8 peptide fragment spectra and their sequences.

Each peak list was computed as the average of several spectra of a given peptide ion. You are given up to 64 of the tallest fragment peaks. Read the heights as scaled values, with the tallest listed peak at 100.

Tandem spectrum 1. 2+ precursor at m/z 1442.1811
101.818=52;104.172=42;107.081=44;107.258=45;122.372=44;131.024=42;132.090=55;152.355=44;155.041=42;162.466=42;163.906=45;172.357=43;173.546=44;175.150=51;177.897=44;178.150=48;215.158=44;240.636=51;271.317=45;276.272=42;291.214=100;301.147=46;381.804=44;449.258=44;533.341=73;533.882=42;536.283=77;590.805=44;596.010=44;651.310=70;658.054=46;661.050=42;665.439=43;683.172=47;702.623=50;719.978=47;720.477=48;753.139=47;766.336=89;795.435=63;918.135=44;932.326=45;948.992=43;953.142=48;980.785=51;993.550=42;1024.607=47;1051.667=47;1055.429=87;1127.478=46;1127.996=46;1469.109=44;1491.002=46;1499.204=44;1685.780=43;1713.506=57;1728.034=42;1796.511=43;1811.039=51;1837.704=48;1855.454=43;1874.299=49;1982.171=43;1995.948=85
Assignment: (itraq4)-YLDDDSSDALYTDEDLLFDLEK(itraq4)
Certainty: 90%
Theoretical neutral mass: 2882.3477 Da
Explained peaks: y1 291.21 | y3 533.34 | b3 536.28 | b4 651.31 | b5 766.34 | y5 795.44 | b8 1055.43

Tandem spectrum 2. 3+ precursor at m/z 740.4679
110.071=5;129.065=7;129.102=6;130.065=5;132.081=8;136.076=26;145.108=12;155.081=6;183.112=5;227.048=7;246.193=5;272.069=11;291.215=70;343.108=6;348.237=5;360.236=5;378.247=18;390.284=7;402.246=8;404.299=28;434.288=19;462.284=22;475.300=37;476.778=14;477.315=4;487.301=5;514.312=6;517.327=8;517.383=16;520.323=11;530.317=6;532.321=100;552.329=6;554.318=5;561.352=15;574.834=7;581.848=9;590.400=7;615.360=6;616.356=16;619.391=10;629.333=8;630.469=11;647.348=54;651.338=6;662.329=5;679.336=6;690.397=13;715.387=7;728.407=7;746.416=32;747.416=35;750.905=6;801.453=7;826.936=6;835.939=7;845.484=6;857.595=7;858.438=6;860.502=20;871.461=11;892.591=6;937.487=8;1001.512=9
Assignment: (itraq4)-YQPFK(itraq4)PLSIGGIIILK(itraq4)
Certainty: 99%
Theoretical neutral mass: 2218.3819 Da
Explained peaks: immonium Y 136.08 | cleaved tag 145.11 | y1 291.22 | y2 404.30 | b5++ 476.78 | internal PFK(itraq4) 517.33 | y3 517.38 | b7++ 581.85 | b8-H2O++ 616.36 | y4 630.47 | y7 857.60 | y14++ 892.59

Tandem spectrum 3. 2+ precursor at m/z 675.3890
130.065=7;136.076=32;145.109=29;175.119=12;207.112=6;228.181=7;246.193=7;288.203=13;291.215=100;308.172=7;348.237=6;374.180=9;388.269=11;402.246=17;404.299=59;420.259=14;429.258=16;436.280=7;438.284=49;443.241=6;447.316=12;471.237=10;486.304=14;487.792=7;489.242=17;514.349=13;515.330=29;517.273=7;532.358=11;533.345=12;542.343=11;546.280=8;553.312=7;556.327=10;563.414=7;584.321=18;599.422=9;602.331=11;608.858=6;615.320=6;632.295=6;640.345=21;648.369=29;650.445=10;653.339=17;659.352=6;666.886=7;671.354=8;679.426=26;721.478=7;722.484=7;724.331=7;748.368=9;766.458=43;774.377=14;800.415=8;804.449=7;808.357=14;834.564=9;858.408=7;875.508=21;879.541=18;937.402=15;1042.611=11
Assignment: (itraq4)-YYISFQLK(itraq4)
Certainty: 99%
Theoretical neutral mass: 1348.7635 Da
Explained peaks: immonium Y 136.08 | cleaved tag 145.11 | y1 291.22 | b1 308.17 | y2 404.30 | a2 443.24 | b2 471.24 | y3-H2O 514.35 | y3-NH3 515.33 | y3 532.36 | a3 556.33 | b3 584.32 | b4-H2O 653.34 | b4 671.35 | y4 679.43 | y5 766.46 | b5-H2O 800.42 | y6 879.54 | y7 1042.61

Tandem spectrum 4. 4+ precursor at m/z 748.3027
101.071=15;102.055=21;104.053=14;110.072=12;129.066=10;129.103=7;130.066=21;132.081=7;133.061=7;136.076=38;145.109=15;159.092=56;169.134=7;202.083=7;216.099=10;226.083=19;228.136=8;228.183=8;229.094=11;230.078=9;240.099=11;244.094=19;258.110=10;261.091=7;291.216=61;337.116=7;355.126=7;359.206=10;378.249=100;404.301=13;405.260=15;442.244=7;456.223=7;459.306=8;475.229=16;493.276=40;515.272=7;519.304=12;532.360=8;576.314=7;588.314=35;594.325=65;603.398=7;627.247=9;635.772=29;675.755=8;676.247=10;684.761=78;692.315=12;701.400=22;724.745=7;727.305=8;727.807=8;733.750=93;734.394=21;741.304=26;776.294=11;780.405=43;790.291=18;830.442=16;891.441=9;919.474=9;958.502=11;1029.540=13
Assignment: (itraq4)-VDT(ph)RES(ph)DEDDLMENEQWTDSK(itraq4)
Certainty: 99%
Theoretical neutral mass: 2989.1817 Da
Explained peaks: immonium Q 101.07 | immonium E 102.06 | immonium M 104.05 | cleaved tag 145.11 | immonium W 159.09 | internal EN-CO 216.10 | internal EN-H2O 226.08 | internal EQ-H2O 240.10 | internal EN 244.09 | internal EQ 258.11 | internal ME 261.09 | y1 291.22 | b2 359.21 | y2 378.25 | b3-H3PO4 442.24 | y3 493.28 | y4-H2O 576.31 | y4 594.33 | b9-H3PO4++ 627.25 | b10-H3PO4++ 684.76 | b10-H2O++ 724.75 | b10++ 733.75 | b11-H3PO4++ 741.30 | y5 780.41 | b11++ 790.29 | y6-NH3 891.44

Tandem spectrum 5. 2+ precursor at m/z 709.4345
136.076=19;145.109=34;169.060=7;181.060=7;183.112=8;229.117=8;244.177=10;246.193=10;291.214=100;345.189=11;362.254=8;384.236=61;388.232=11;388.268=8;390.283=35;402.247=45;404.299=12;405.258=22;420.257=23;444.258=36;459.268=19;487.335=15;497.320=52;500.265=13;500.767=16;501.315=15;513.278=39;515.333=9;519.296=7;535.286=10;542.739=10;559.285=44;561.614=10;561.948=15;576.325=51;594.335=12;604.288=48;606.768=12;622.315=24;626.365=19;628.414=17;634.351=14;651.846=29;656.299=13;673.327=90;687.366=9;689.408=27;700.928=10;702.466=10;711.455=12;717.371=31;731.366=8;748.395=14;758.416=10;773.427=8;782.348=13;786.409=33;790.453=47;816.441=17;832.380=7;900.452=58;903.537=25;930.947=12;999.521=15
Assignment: (itraq4)-VASIITLGNNK(itraq4)
Certainty: 99%
Theoretical neutral mass: 1416.8544 Da
Explained peaks: cleaved tag 145.11 | b1 244.18 | y1 291.21 | b3-H2O 384.24 | y2-NH3 388.23 | b3 402.25 | y2 405.26 | a4 487.34 | b4-H2O 497.32 | b4 515.33 | y3 519.30 | y4 576.33 | b5 628.41 | y5 689.41 | prec-NH3++ 700.93 | b6-H2O 711.46 | y6-NH3 773.43 | y6 790.45 | y7 903.54

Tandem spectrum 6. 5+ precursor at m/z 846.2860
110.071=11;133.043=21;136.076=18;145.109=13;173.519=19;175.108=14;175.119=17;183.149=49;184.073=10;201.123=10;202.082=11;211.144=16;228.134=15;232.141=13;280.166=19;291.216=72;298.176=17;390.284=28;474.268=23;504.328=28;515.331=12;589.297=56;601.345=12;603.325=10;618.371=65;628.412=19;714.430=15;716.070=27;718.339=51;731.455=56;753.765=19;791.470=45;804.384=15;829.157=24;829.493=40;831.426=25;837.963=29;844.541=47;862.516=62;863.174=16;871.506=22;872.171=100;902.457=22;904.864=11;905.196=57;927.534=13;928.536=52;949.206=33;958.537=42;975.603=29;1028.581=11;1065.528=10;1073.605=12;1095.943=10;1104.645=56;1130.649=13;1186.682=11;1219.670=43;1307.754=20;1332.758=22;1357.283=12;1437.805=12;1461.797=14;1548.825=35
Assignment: (itraq4)-VSESQELIDLVK(itraq4)EK(itraq4)DILLEVC(cam)PISNVLLNNVK(itraq4)
Certainty: 90%
Theoretical neutral mass: 4226.3935 Da
Explained peaks: immonium C(cam) 133.04 | cleaved tag 145.11 | internal PI-CO 183.15 | internal SN-H2O 184.07 | internal IS 201.12 | internal SN 202.08 | internal PI 211.14 | internal LN 228.13 | internal PIS-H2O 280.17 | y1 291.22 | internal PIS 298.18 | y2 390.28 | y3 504.33 | y4-NH3 601.35 | y4 618.37 | y5-NH3 714.43 | b15+++ 716.07 | y5 731.46 | b16+++ 753.77 | b6 804.38 | b18+++ 829.16 | b18+++ isotope 829.49 | y6 844.54 | b19+++ 872.17 | b20+++ 905.20 | y15++ 928.54 | b21+++ 958.54 | b23+++ 1028.58 | b15++ 1073.61 | b17++ 1186.68 | b19++ 1307.75 | b20++ 1357.28

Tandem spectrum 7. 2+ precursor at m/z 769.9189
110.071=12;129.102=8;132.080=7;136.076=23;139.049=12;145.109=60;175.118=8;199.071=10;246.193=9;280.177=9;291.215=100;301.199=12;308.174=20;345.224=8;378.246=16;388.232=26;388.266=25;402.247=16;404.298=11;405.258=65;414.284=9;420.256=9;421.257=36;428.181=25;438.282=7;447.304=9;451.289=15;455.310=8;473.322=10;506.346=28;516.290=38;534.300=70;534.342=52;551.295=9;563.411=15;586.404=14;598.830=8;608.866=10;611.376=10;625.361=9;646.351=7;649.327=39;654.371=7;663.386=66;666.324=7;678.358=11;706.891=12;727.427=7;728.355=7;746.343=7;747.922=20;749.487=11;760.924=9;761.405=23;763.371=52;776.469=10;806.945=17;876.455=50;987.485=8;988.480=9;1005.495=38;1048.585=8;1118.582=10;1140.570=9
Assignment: (itraq4)-YLIELNDENK(itraq4)
Certainty: 99%
Theoretical neutral mass: 1537.8232 Da
Explained peaks: immonium Y 136.08 | cleaved tag 145.11 | a1 280.18 | y1 291.22 | b1 308.17 | y2-NH3 388.23 | y2 405.26 | b2 421.26 | a3 506.35 | y3-H2O 516.29 | y3 534.30 | b3 534.34 | y4 649.33 | b4 663.39 | y5-NH3 746.34 | prec-NH3++ 761.41 | y5 763.37 | b5 776.47 | y6 876.46 | y7-H2O 987.49 | y7-H2O isotope 988.48 | y7 1005.50 | y8 1118.58

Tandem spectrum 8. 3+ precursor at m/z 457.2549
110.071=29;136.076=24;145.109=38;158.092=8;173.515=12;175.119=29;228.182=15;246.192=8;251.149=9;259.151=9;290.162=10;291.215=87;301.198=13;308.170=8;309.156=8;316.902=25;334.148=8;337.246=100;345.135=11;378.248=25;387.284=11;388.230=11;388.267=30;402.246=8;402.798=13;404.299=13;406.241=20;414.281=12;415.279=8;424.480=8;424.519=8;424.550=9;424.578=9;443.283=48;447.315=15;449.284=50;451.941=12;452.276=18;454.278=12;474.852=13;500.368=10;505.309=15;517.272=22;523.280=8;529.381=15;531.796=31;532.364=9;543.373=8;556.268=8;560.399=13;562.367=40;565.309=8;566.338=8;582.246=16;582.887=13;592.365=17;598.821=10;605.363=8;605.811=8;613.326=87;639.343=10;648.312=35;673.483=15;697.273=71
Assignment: (itraq4)-YC(cam)NDIIK(itraq4)R
Certainty: 99%
Theoretical neutral mass: 1368.7427 Da
Explained peaks: immonium Y 136.08 | cleaved tag 145.11 | y1-NH3 158.09 | y1 175.12 | b1 308.17 | y4++ 337.25 | y2 447.32 | y7-NH3++ 523.28 | y7++ 531.80 | y3-NH3 543.37 | y3 560.40 | b3 582.25 | y4 673.48 | b4 697.27

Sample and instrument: Sample species: Plasmodium falciparum. The data were collected using HCD fragmentation.